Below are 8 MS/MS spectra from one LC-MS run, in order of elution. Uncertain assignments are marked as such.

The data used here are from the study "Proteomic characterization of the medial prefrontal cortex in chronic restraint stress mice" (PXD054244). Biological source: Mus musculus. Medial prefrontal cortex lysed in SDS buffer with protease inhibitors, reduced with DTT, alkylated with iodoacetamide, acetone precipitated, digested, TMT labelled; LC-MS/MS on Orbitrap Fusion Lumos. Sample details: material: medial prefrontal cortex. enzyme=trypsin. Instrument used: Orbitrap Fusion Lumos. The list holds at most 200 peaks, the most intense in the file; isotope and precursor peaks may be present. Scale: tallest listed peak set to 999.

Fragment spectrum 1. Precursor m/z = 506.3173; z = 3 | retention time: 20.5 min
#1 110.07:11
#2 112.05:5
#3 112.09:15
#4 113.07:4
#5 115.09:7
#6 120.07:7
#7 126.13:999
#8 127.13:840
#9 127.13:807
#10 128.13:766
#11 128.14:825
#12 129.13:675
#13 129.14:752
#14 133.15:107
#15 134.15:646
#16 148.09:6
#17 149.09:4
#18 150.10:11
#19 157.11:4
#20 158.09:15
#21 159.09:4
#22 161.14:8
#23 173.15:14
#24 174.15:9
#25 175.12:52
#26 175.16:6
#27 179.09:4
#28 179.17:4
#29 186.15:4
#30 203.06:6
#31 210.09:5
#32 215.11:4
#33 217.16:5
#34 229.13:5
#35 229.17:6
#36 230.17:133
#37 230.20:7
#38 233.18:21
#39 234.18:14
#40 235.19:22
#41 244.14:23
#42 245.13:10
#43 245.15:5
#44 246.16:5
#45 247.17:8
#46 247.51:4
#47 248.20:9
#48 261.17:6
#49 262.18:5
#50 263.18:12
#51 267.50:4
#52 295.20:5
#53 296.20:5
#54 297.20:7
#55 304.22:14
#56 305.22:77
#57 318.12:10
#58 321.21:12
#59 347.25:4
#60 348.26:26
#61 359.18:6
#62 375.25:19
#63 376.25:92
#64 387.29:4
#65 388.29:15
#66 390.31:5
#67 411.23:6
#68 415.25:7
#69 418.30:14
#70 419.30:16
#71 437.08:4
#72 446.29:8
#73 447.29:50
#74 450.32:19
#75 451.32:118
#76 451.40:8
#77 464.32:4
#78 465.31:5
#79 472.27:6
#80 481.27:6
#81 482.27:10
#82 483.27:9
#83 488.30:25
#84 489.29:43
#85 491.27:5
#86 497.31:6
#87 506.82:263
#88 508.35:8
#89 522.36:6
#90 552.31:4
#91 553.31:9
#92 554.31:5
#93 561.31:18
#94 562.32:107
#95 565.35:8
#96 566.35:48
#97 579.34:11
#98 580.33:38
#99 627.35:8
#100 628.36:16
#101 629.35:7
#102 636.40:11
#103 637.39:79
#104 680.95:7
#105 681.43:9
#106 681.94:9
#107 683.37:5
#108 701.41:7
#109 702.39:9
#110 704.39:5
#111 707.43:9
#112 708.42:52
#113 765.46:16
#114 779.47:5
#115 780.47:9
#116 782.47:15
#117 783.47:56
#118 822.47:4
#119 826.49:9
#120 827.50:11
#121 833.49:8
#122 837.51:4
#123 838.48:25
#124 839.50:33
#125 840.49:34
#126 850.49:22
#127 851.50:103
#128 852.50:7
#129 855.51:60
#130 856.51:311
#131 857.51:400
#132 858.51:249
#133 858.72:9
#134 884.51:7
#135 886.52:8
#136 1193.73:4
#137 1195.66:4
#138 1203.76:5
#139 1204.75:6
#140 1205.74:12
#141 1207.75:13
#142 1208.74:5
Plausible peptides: unknown

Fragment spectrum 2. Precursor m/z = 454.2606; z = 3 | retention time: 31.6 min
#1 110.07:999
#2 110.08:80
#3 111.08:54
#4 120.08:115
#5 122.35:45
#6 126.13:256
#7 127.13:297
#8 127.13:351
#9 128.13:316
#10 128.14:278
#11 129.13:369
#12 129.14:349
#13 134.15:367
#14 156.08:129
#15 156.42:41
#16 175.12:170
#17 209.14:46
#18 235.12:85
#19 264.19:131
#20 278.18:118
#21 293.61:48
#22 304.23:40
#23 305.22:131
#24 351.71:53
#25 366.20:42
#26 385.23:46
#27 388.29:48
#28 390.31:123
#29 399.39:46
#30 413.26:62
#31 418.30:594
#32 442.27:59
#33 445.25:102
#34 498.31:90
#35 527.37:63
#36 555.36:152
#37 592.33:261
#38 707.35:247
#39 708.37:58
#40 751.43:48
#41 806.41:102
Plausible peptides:
1. (tmtpro)-LHVDFAQAR, probability 80%
Assigned peaks:
  110.07 immonium H
  111.08 immonium H+i
  120.08 immonium F
  126.13 reporter
  127.13 reporter
  127.13 reporter
  128.13 reporter
  128.14 reporter
  129.13 reporter
  129.14 reporter
  134.15 reporter
  175.12 y1
  278.18 b2^2
  305.22 whole tag
  385.23 b4^2
  390.31 a1
  418.30 b1
  445.25 y4
  527.37 a2
  555.36 b2
  592.33 y5
  707.35 y6
  751.43 b4-18
  806.41 y7

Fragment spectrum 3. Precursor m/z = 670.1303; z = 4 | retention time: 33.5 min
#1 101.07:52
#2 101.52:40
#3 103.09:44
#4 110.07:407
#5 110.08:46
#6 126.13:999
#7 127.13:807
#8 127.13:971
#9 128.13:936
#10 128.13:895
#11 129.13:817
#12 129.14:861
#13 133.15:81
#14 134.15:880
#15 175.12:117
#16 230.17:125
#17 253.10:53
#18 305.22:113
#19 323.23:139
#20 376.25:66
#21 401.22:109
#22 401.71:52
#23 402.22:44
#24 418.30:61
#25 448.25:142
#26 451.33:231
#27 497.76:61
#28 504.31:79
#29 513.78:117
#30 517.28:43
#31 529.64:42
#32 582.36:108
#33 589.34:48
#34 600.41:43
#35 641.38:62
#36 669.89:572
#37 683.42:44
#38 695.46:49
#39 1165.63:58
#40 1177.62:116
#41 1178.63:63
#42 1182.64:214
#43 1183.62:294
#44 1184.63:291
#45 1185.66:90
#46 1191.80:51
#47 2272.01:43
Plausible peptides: unassigned

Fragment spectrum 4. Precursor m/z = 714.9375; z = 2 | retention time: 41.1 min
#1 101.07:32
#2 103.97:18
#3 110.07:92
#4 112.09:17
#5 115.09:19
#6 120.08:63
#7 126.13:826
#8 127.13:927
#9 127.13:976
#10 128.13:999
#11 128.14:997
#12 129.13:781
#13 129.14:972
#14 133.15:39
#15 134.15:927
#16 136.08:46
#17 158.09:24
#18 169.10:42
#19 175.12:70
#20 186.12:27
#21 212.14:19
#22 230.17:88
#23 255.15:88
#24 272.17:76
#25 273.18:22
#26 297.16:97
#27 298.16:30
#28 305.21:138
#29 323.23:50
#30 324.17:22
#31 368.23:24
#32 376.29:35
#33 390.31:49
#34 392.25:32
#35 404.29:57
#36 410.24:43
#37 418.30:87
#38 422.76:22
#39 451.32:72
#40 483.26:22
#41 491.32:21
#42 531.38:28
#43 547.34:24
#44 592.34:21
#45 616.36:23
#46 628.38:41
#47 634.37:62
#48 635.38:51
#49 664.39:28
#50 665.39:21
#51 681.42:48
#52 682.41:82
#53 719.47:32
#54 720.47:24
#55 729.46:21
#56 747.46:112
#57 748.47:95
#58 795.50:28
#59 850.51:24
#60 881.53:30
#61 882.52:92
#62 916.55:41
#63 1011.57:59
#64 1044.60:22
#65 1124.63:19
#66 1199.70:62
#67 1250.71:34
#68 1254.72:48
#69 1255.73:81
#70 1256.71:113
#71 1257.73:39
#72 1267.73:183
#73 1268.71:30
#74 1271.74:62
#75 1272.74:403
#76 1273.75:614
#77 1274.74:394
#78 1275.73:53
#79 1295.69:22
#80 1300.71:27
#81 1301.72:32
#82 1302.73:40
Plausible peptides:
1. (tmtpro)-LESLPAQLPR with an M+1 precursor, probability 80%
Assigned peaks:
  101.07 immonium Q
  112.09 immonium R-17
  126.13 reporter
  127.13 reporter
  127.13 reporter
  128.13 reporter
  128.14 reporter
  129.13 reporter
  129.14 reporter
  133.15 reporter
  134.15 reporter
  158.09 y1-17
  175.12 y1
  255.15 y2-17
  272.17 y2
  273.18 y2+i
  305.21 whole tag
  368.23 y3-17
  390.31 a1
  418.30 b1
  547.34 b2
  616.36 b3-18
  634.37 b3
  635.38 b3+i
  664.39 y6-17
  665.39 y6-17+i
  681.42 y6
  682.41 y6+i
  719.47 a4
  720.47 a4+i
  729.46 b4-18
  747.46 b4
  748.47 b4+i
  881.53 y8

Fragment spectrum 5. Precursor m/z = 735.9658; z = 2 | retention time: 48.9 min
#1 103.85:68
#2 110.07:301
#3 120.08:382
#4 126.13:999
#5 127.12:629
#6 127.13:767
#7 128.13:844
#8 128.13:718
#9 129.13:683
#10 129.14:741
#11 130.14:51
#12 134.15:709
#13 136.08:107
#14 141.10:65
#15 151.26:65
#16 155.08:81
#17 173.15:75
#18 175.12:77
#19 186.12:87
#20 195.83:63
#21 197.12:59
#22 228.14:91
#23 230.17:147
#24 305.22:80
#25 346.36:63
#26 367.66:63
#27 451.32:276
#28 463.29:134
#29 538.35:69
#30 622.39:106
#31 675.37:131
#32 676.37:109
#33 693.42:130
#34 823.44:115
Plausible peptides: unidentified

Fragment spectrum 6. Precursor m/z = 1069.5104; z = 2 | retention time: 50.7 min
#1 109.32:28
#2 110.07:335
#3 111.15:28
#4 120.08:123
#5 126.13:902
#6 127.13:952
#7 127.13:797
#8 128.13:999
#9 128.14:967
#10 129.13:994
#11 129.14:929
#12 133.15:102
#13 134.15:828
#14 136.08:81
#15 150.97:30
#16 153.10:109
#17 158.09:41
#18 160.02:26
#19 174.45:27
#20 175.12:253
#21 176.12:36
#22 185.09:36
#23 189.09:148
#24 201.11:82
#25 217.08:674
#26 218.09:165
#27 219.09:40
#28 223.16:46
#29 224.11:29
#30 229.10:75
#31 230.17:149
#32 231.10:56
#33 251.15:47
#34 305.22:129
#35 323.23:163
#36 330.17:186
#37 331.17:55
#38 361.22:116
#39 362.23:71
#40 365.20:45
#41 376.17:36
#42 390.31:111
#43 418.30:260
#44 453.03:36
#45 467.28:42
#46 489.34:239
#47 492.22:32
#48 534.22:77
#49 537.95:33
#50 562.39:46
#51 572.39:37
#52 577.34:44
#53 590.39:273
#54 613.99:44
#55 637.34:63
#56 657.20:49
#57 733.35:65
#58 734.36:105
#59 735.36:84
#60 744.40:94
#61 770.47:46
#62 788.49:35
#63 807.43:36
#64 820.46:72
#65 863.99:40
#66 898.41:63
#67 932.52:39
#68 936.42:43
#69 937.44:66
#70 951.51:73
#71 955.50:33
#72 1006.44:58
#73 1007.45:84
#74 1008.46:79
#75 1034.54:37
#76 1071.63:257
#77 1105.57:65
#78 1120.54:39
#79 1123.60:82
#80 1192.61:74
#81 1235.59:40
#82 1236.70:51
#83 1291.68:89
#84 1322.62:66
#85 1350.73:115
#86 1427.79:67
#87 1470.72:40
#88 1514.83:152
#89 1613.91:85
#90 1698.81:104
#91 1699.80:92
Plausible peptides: unidentified

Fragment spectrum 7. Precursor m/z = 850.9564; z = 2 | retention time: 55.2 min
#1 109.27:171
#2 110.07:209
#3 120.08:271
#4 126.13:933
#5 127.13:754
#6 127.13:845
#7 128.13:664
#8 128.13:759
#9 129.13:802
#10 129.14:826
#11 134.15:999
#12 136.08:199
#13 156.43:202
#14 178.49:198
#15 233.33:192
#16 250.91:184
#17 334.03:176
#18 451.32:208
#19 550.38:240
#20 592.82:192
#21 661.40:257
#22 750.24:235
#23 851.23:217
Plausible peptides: no reliable match

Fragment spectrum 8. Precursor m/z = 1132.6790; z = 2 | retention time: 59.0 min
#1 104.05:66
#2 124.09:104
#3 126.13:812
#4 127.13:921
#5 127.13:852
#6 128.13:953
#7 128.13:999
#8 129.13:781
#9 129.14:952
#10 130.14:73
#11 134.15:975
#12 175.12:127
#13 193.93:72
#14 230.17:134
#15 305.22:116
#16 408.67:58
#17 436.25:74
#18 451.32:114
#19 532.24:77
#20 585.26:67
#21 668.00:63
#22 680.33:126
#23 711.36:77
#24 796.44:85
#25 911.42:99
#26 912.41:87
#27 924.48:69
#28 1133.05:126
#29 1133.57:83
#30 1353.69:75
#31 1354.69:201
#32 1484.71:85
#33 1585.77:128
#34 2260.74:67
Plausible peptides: unidentified